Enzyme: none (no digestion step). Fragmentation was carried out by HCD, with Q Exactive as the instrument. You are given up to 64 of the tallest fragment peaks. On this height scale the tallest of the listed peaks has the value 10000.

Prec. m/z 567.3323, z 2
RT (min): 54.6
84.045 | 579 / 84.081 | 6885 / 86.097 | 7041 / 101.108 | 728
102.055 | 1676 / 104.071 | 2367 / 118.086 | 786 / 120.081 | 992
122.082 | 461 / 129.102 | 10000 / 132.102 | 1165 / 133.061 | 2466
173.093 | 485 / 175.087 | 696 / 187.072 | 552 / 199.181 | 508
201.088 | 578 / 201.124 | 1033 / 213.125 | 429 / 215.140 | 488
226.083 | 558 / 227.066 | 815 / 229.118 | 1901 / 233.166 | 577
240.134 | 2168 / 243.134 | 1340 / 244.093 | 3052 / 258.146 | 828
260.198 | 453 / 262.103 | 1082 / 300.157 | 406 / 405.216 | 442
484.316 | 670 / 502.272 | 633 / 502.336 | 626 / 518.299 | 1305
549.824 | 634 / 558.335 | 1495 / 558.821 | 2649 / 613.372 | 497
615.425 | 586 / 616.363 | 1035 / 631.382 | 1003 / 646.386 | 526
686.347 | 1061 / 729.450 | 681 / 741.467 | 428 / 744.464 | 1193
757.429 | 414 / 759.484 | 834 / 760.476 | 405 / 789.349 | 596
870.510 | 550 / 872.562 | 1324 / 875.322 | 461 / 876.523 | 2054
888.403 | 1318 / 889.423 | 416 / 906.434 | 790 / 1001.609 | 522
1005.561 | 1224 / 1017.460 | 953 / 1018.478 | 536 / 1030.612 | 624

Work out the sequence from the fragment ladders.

The precursor has m/z 567.3323 and charge 2+, which gives a neutral mass of 1132.650 Da.

The y series is read from the C-terminus and starts from water plus a proton (19.018):
y1 133.061: +114.043 = N
y2 262.103: +129.042 = E
y? 616.363: +354.260 = a gap of unknown composition
y? 729.450: +113.087 = L/I
y? 876.523: +147.073 = F
y? 1005.561: +129.038 = E
The whole peptide (MH+) lies 128.10 above the last y ion, matching K

b ladder, starting at 1.007 for a proton, read from the N-terminus:
b2 258.146: +257.139 = a gap, perhaps E + K, or R + T
b3 405.216: +147.070 = F
b4 518.299: +113.083 = L/I
b5 646.386: +128.087 = K
b6 759.484: +113.098 = L/I
b7 872.562: +113.078 = L/I
b8 1001.609: +129.047 = E
Step from the final b ion to the whole peptide (MH+ - H2O): 114.04 = N

The peptide in the match is KEFIKIIEN, at 1132.649 Da by calculation. Caveat: nothing in these steps tells L from I.

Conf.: 0.99
Peaks accounted for: imm(E-H2O) 84.045, imm(K-NH3) 84.081, imm(L/I) 86.097, a1 101.108, imm(E) 102.055, imm(F) 120.081, y1 133.061, internal IE-CO 215.140, b2-H2O 240.134, internal IE 243.134, y2-H2O 244.093, b2 258.146, y2 262.103, b3 405.216, internal KIIE 484.316, internal FIKI 502.336, b4 518.299, precursor-H2O²⁺ 558.335, precursor-NH3²⁺ 558.821, y5 616.363, b5 646.386, y6 729.450, b6-H2O 741.467, b6 759.484, b7 872.562, y7 876.523, b8 1001.609, y8 1005.561